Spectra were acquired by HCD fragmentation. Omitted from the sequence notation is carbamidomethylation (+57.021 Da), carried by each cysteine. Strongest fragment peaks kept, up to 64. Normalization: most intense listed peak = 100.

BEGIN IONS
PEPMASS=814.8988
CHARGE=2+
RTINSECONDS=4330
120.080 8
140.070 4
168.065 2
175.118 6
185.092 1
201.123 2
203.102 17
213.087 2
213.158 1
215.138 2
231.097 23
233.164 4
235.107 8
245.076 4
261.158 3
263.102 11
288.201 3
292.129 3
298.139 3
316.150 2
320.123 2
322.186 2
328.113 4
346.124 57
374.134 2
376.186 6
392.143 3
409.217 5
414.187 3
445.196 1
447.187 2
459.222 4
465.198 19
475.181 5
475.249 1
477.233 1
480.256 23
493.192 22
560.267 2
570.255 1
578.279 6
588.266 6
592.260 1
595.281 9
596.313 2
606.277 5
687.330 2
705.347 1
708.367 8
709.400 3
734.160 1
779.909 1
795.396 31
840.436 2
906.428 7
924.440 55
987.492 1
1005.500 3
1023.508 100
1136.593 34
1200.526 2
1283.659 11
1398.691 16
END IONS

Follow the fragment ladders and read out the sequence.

For the precursor at m/z 814.8988 in charge state 2+, the neutral mass is 1627.783 Da.

Reading from the C-terminal end, the y series starts at water plus a proton (19.018):
y1 175.118: +156.100 = R
y2 322.186: +147.068 = F
y3 409.217: +87.031 = S
y4 480.256: +71.039 = A
y5 595.281: +115.025 = D
y6 708.367: +113.086 = L/I
y7 795.396: +87.029 = S
y8 924.440: +129.044 = E
y9 1023.508: +99.068 = V
y10 1136.593: +113.085 = L/I
y11 1283.659: +147.066 = F
y12 1398.691: +115.032 = D
Remaining mass between the last y ion and MH+: 230.10 = possibly E + T, or M + V (order not shown)

b ladder, read from the N-terminal end, beginning with a proton (1.007):
b2 231.097: +230.090 = possibly E + T, or M + V (order not shown)
b3 346.124: +115.027 = D
b4 493.192: +147.068 = F
b5 606.277: +113.085 = L/I
b6 705.347: +99.070 = V

The steps fix [230.090 Da]DFLVESLDASFR, where a mass stands for residues that they leave open. Any L could be I.

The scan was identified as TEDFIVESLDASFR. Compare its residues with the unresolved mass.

230.090 = TE (calculated 230.090)
The whole peptide comes to 1627.773 Da, against 1627.783 measured.

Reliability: 90%
Peak annotations: immonium F at 120.080; y1 at 175.118; int(SL) at 201.123; a2 at 203.102; b2-18 at 213.087; int(IV) at 213.158; b2 at 231.097; int(FI-28) at 233.164; int(SF) at 235.107; int(ED) at 245.076; int(FI) at 261.158; int(DF) at 263.102; int(VES-18) at 298.139; int(VES) at 316.150; y2 at 322.186; b3-18 at 328.113; b3 at 346.124; int(EDF-18) at 374.134; int(DFI) at 376.186; int(EDF) at 392.143; y3 at 409.217; a4 at 465.198; b4-18 at 475.181; y4 at 480.256; b4 at 493.192; a5 at 578.279; b5-18 at 588.266; y5 at 595.281; b5 at 606.277; b6-18 at 687.330; b6 at 705.347; y6 at 708.367; y7 at 795.396; y8-18 at 906.428; y8 at 924.440; y9-18 at 1005.500; y9 at 1023.508; y10 at 1136.593; y11 at 1283.659; y12 at 1398.691